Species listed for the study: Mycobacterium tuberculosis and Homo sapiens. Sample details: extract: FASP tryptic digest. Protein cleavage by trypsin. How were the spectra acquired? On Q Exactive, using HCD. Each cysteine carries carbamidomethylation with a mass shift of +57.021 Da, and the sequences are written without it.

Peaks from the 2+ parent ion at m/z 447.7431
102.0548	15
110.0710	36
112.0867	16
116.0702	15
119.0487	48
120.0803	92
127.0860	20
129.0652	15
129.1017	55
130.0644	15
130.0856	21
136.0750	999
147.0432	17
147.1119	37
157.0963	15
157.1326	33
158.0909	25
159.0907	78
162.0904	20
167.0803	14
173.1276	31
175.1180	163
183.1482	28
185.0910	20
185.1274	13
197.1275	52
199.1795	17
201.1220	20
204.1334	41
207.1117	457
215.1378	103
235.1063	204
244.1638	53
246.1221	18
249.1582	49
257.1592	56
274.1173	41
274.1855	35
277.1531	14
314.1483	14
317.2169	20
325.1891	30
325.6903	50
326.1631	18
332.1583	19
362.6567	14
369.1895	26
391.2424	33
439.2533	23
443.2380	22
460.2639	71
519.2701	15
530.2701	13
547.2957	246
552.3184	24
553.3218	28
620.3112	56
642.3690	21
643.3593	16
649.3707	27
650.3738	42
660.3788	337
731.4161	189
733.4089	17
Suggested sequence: YAISWVR
Conf.: confident, 99%
Mods: none
Elemental formula: C43H63N11O10
Precursor error: -4.8 ppm
Explained intensity: 71%
Backbone bonds with an ion: 6 of 6
Termini: one end was not made by the enzyme
Interpreted peaks:
- y1, 175.12
- y2, 274.19
- y3, 460.26
- y4, 547.30
- y5, 660.38
- y6, 731.42
- b2, 235.11
- y1-NH3, 158.09
- y2-NH3, 257.16
- y3-NH3, 443.24
- y4-NH3, 530.27
- y5-H2O, 642.37
- a2, 207.11
- internal AI-CO, 157.13
- internal IS-CO, 173.13
- internal AI, 185.13
- internal IS, 201.12
- internal SW-CO, 246.12
- internal SW, 274.12
- imm. R-NH3, 112.09
- imm. Y, 136.08
- imm. W, 159.09